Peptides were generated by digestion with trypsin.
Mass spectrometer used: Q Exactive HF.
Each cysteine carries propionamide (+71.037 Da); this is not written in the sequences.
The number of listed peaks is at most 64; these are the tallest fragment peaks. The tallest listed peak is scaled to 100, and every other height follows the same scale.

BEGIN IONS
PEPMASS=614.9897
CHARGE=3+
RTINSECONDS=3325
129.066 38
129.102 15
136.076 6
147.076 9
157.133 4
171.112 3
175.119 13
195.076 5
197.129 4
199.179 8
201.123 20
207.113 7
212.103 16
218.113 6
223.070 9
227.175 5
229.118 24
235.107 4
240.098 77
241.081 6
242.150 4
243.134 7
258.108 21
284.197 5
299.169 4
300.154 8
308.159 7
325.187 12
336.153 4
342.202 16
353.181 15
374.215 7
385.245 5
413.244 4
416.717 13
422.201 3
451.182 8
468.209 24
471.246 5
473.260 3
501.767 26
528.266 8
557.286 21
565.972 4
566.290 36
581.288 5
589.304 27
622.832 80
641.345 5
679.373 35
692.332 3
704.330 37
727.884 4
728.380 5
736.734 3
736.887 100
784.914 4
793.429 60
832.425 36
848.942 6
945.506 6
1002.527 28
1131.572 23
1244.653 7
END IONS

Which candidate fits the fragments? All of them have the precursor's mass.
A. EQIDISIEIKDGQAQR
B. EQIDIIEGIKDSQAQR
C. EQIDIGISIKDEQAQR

Option B.

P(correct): 99%
Fragment assignments: 171.112: int(GI); 175.119: y1; 199.179: int(II-CO); 201.123: int(ID-CO); 227.175: int(II); 229.118: int(ID); 240.098: b2-H2O; 241.081: b2-NH3; 242.150: int(QI); 243.134: int(IE); 258.108: b2; 300.154: int(IEG); 342.202: int(IDI); 353.181: b3-H2O; 374.215: y3; 416.717: y7^2; 468.209: b4-H2O; 471.246: int(DIIE); 473.260: y8^2; 501.767: y9^2; 557.286: y10-H2O^2; 566.290: y10^2; 581.288: b5-H2O; 589.304: y5; 622.832: y11^2; 679.373: y12^2; 704.330: y6; 727.884: y13-H2O^2; 728.380: y13-NH3^2; 736.887: y13^2; 784.914: y14-NH3^2; 793.429: y14^2; 832.425: y7; 848.942: y15-NH3^2; 945.506: y8; 1002.527: y9; 1131.572: y10; 1244.653: y11